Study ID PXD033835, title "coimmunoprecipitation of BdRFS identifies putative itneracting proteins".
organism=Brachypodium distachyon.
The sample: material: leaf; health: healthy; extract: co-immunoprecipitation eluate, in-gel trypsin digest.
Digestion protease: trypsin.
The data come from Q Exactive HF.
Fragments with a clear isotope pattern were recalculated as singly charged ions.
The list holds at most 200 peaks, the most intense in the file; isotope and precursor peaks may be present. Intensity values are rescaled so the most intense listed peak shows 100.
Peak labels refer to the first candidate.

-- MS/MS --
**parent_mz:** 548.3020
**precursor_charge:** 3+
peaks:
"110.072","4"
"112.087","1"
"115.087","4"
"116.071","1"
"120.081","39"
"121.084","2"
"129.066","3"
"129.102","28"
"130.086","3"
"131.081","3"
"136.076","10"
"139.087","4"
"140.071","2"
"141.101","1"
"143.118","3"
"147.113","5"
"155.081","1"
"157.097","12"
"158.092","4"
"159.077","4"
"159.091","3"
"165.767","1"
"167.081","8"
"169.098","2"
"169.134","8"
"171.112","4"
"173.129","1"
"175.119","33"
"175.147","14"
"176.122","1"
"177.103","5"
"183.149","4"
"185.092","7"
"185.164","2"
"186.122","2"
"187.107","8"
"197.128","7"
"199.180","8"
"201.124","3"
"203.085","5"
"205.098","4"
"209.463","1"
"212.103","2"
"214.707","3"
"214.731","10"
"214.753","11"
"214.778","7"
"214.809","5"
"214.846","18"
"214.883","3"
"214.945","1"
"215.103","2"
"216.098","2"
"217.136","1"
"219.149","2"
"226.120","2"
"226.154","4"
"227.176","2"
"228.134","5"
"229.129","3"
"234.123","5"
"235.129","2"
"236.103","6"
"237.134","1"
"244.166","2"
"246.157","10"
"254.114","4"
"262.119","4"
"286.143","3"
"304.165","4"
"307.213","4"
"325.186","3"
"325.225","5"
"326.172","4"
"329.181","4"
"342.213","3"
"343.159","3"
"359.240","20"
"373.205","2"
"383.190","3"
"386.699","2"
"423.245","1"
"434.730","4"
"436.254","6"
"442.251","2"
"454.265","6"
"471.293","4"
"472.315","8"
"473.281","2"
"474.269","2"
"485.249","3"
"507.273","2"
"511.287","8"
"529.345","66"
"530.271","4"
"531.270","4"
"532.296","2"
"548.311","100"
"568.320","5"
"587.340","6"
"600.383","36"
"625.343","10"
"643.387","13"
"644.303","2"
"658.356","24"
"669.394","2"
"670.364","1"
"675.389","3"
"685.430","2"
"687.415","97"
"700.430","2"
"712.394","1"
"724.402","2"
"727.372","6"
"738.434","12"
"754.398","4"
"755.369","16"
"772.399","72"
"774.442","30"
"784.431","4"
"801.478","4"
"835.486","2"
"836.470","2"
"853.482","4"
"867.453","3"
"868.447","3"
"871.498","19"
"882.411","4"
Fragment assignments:
ion	m/z
y1+ +R	175.119
y2+ +A	246.157
y3+ +L	359.240
y5+ +GL	529.345
y6+ +A	600.383
y7+ +S	687.415
y8+ +S	774.442
y9+ +P	871.498
y9++	436.254
b2+ +KP	226.154
b3+ +V	325.225
b4+ +E	454.265
b5+ +G	511.287
b6+ +F	658.356
b7+ +N	772.399
b7++	386.699
y1-NH3+	158.092
y2-NH3+	229.129
y3-NH3+	342.213
y9-H2O+	853.482
b3-H2O+	307.213
b7-NH3+	755.369
internal-AG	129.066
internal-SA-CO	131.081
internal-GL-CO	143.118
internal-PS-CO	157.097
internal-SA	159.077
internal-PS-H2O	167.081
internal-PV-CO	169.134
internal-GL	171.112
internal-GF-CO	177.103
internal-PS	185.092
internal-PV	197.128
internal-LL-CO	199.180
internal-GF	205.098
internal-NP	212.103
internal-SAG	216.098
internal-LL	227.176
internal-FN-CO	234.123
internal-FN	262.119
internal-PVE	326.172
internal-SAGL	329.181
internal-PSSA	343.159
internal-PVEG	383.190
internal-PVEGFN	644.303
imm(R-NH3)	112.087
imm(F)	120.081
imm(F) 13C	121.084
y1+ 13C	176.122
internal-FN-CO 13C	235.129
Top candidate: KPVEGFNPSSAGLLAR - 99%
Mods: none
Molecular formula: C73H119N21O22
Calculated mass: 1641.8839 Da
Explained intensity: 59%
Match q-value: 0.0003
From protein: Glucose-6-phosphate isomerase (LOC100821500, I1HMC6)
Location: 534-549
Order taken from the database: K1-P2, G12-L13